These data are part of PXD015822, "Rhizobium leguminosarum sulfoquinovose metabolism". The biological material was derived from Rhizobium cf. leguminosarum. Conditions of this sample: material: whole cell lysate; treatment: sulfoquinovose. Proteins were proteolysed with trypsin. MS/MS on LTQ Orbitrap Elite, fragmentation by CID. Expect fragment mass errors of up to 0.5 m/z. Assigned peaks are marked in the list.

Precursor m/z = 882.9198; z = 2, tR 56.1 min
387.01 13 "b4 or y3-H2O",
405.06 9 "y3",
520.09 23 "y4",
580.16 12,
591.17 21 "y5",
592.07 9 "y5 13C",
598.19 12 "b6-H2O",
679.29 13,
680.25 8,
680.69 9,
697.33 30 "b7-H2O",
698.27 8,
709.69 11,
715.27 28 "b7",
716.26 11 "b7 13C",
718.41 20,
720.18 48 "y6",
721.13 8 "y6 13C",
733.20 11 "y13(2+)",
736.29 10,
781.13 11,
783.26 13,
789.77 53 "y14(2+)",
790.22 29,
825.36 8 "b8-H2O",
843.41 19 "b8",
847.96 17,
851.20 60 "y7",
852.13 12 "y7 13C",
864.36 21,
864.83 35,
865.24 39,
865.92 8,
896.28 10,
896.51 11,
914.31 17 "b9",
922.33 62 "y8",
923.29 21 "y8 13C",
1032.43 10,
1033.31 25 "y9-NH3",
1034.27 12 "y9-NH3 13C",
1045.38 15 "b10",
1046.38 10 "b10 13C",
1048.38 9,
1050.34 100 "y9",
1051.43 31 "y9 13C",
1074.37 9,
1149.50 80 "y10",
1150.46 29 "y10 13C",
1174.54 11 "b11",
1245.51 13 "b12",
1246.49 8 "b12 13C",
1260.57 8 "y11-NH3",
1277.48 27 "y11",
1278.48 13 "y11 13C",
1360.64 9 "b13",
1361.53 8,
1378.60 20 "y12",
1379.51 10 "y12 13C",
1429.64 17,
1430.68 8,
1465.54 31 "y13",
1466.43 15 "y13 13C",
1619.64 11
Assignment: SVLSTQVQAMEADEEK
Match confidence: 99%
Elemental formula: C72H121N19O30S
Share of listed intensity explained: 73%
Precursor neutral mass: 1763.825 Da
Order not shown by the fragments: S1-V2, E14-K16